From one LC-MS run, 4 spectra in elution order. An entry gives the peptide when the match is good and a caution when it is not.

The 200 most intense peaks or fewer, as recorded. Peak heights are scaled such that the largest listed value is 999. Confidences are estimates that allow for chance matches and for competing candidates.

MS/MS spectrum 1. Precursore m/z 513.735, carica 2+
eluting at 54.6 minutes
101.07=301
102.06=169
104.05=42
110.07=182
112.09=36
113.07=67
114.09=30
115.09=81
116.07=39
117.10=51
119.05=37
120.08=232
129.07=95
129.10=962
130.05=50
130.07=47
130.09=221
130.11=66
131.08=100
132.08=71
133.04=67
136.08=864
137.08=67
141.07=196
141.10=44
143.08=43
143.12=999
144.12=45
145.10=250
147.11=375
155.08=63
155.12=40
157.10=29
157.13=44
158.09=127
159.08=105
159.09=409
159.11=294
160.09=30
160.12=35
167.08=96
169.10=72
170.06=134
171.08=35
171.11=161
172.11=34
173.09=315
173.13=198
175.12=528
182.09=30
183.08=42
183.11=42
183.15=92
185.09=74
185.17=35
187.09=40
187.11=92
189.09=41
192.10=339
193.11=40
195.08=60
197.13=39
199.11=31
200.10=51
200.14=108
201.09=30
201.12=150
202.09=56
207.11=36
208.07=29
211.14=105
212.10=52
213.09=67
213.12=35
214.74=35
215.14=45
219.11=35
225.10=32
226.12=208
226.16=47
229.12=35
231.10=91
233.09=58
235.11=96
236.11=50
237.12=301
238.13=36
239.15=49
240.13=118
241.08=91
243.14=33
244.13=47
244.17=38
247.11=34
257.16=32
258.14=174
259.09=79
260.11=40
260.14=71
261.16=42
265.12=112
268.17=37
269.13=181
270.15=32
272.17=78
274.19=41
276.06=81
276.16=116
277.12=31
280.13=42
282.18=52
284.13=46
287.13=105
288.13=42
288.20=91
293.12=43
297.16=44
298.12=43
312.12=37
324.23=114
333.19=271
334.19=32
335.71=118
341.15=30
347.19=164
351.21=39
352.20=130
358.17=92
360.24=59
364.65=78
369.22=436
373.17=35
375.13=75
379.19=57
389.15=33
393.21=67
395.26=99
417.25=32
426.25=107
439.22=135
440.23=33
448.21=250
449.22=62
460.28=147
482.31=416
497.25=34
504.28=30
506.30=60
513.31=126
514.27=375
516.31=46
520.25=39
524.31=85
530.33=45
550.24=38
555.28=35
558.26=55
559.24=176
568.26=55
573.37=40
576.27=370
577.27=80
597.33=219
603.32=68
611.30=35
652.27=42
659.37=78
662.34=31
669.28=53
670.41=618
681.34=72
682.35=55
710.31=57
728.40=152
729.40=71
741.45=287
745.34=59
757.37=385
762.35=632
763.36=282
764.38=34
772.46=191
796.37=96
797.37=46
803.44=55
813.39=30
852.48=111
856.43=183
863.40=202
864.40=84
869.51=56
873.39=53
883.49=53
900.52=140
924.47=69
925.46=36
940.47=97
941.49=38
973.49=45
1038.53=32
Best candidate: YTWQDSAR (95%)
Source protein: C-type lectin domain-containing protein (DPMN_194835, A0A9D4B7R8)
Order not fixed by the main ion series: S6-A7
Identified fragments: 101.07 immonium Q, 112.09 immonium R-17, 136.08 immonium Y, 137.08 immonium Y 13C, 158.09 y1-17, 159.09 immonium W, 160.09 immonium W 13C, 175.12 y1, 237.12 a2, 238.13 a2 13C, 247.11 b2-18, 265.12 b2, 280.13 y5-17^2, 333.19 y3, 334.19 y3 13C, 373.17 y6-17^2, 448.21 y4, 449.22 y4 13C, 558.26 y5-18, 559.24 y5-17, 576.27 y5, 577.27 y5 13C, 762.35 y6, 763.36 y6 13C, 863.40 y7, 864.40 y7 13C
Probable second peptide in the scan: GIEEANKDLEYEK (3+), giving 147.11 y1, 171.11 b2, 276.16 y2, 439.22 y3, 568.26 y4, 681.34 y5, 796.37 y6, 924.47 y7

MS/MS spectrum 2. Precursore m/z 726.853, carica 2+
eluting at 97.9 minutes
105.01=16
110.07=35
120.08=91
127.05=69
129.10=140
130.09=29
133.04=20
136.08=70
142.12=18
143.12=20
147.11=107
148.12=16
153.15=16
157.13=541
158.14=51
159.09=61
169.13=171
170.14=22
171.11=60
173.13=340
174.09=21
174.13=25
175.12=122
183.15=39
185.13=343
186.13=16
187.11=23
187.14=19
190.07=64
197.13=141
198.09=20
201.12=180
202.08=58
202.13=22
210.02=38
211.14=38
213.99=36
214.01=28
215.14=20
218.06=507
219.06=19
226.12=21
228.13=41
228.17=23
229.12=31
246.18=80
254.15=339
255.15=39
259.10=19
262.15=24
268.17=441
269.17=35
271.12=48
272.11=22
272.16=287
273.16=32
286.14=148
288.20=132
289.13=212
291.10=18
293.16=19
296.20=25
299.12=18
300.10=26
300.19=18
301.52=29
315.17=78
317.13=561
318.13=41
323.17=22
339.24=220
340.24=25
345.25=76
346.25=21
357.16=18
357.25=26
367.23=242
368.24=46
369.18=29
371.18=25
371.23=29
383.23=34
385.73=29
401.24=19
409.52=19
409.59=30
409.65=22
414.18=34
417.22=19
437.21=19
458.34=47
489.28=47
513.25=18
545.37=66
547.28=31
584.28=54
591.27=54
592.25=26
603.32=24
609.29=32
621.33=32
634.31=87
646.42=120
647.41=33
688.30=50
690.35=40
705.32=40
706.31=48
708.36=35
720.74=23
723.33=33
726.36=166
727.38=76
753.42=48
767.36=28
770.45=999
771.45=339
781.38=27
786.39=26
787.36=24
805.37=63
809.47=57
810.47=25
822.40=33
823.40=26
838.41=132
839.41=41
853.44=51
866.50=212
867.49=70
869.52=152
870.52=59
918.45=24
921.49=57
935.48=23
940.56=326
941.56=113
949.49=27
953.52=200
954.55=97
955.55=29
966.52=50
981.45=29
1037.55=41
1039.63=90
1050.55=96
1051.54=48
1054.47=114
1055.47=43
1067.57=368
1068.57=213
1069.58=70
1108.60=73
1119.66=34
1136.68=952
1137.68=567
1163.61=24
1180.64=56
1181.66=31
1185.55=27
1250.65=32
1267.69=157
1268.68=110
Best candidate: LGDLTDGFSGSDLR (90%)
Source protein: AAA+ ATPase domain-containing protein (DPMN_035646, A0A9D4RN66)
Order not fixed by the main ion series: L1-G2, T5-D6, G10-D12
Identified fragments: 120.08 immonium F, 143.12 a2, 171.11 b2, 175.12 y1, 286.14 b3, 288.20 y2, 547.28 y5, 584.28 y11^2, 634.31 y6, 781.38 y7, 838.41 y8, 839.41 y8 13C, 1054.47 y10, 1055.47 y10 13C
Probable second peptide in the scan: C(cam)GVPVAVPALTVNR (2+), giving 218.06 b2, 317.13 b3, 414.18 b4, 489.28 y4, 513.25 b5, 770.45 y7, 869.52 y8, 940.56 y9, 1136.68 y11

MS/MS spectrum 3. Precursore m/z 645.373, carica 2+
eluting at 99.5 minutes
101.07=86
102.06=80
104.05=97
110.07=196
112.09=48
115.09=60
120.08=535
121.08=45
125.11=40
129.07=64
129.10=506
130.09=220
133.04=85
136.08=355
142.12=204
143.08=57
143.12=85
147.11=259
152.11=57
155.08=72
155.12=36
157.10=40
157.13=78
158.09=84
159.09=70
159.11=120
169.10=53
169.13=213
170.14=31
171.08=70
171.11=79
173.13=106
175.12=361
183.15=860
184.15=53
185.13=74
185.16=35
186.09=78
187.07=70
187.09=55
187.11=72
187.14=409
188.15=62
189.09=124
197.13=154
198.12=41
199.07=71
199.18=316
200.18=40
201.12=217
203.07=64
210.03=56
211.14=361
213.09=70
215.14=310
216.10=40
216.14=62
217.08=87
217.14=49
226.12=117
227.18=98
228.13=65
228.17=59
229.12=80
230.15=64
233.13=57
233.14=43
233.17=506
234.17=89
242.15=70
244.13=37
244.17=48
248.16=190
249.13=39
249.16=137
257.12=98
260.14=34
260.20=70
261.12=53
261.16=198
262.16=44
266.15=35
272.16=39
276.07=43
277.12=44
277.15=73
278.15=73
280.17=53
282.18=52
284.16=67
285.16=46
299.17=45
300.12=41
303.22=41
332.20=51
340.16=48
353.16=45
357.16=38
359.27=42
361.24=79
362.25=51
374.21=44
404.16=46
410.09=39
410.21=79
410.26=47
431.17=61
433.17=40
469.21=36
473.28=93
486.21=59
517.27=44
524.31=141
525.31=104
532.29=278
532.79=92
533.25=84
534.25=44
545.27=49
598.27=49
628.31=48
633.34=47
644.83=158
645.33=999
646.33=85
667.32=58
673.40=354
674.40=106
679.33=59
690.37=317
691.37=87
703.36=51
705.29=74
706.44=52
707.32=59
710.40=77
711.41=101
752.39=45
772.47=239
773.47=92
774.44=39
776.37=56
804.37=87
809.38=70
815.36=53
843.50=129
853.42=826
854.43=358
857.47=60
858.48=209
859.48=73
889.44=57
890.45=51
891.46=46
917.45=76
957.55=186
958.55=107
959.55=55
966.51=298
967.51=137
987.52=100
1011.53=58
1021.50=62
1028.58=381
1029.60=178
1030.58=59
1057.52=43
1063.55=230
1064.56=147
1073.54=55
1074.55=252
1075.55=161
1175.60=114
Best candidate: LLPLYGNC(cam)VIK (75%); else something else (25%)
Identified fragments: 129.10 y1-18, 130.09 y1-17, 133.04 immonium C(cam), 136.08 immonium Y, 147.11 y1, 199.18 a2, 200.18 a2 13C, 227.18 b2, 260.20 y2, 359.27 y3, 374.21 int. PLY, 431.17 int. GNC(cam)V, 532.29 y9^2, 532.79 y9^2 13C, 545.27 int. PLYGN, 633.34 y5, 690.37 y6, 691.37 y6 13C, 853.42 y7, 854.43 y7 13C, 966.51 y8, 967.51 y8 13C, 1063.55 y9

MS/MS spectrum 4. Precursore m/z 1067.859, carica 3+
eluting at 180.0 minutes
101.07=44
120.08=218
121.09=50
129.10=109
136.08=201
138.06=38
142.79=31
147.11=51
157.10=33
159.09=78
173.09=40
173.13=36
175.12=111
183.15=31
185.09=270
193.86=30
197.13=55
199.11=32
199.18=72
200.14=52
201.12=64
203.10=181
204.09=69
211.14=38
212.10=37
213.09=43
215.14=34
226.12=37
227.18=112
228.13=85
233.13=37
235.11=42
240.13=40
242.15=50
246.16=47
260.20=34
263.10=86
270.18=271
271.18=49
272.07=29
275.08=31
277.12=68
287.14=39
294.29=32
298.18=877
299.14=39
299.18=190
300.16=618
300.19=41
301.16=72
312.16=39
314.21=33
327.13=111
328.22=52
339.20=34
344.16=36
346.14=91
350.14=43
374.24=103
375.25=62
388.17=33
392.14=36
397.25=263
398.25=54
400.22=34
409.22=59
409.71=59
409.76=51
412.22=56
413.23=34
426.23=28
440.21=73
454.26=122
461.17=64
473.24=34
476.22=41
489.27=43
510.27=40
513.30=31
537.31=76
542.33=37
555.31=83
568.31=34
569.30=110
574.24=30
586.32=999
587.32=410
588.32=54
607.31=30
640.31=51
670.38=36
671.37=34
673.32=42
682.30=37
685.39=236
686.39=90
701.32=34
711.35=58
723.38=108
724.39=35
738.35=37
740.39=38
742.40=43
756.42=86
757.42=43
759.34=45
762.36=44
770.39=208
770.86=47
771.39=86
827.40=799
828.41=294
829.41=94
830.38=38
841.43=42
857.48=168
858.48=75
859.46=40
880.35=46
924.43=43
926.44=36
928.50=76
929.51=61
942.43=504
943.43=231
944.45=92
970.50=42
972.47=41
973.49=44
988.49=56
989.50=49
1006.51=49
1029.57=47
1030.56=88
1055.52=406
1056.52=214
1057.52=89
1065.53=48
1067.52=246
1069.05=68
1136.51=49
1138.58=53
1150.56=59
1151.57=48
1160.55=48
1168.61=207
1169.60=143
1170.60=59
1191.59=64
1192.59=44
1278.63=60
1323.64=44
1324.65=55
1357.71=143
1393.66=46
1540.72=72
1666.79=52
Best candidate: unassigned

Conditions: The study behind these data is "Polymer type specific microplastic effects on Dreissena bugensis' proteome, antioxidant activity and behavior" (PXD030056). Sample species: Dreissena rostriformis bugensis. Quagga mussels (Dreissena bugensis) were exposed for nine days to microplastic particles of polyamide, polyethylene terephthalate, polystyrene or polylactic acid, or to ground mussel shell as a natural particle control. Behaviour, antioxidant enzyme activity and the digestive gland proteome were compared between exposure groups. Peptides were produced with trypsin as the protease. The peptides were measured on Q Exactive HF-X.